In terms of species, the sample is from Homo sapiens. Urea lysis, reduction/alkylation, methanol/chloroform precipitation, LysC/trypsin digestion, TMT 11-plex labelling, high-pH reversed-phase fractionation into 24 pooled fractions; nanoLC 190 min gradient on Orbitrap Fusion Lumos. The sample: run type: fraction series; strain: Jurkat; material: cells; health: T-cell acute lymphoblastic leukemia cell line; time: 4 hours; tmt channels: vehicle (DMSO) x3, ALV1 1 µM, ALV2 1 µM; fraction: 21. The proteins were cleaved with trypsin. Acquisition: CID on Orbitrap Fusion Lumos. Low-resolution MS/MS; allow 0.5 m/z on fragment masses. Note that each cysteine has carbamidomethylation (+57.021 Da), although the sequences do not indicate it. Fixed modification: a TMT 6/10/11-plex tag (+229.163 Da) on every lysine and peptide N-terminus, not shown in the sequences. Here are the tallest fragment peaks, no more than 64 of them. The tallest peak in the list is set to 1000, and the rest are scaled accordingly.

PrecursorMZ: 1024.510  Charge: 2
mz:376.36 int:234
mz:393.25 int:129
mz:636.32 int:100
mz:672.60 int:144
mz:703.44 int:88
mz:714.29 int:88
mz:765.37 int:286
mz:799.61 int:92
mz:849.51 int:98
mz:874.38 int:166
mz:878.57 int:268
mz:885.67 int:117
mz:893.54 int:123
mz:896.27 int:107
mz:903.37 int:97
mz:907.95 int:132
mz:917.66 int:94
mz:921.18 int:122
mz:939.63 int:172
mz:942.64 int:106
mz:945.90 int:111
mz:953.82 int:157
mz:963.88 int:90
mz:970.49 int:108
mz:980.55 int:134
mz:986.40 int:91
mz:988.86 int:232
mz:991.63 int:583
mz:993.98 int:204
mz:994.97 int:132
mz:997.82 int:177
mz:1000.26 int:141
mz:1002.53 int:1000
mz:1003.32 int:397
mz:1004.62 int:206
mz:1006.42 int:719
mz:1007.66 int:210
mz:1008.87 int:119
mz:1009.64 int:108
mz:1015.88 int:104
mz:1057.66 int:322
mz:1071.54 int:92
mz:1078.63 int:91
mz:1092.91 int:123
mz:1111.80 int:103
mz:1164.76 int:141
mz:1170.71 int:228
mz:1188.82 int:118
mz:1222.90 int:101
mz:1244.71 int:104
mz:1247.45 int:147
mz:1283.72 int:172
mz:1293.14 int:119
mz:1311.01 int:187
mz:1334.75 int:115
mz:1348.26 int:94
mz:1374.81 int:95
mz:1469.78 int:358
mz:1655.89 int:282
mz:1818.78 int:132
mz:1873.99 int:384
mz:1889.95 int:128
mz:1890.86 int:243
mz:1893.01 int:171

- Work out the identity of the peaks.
  - 393.25: b1
- 636.32: b3
- 714.29: y5
- 765.37: b4
- 878.57: b5
- 970.49: y7
- 991.63: b6
- 1015.88: parent-H2O 2+
- 1057.66: y8
- 1078.63: b7
- 1170.71: y9
- 1283.72: y10
- 1334.75: b9
- 1469.78: y12
- 1655.89: y13
- 1873.99: b13

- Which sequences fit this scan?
  YWGEIISQQYNFDR
How sure: 99%
Runners-up: none

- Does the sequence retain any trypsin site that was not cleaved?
  It has none.

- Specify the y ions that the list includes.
  y5, y7, y8, y9, y10, y12 and y13.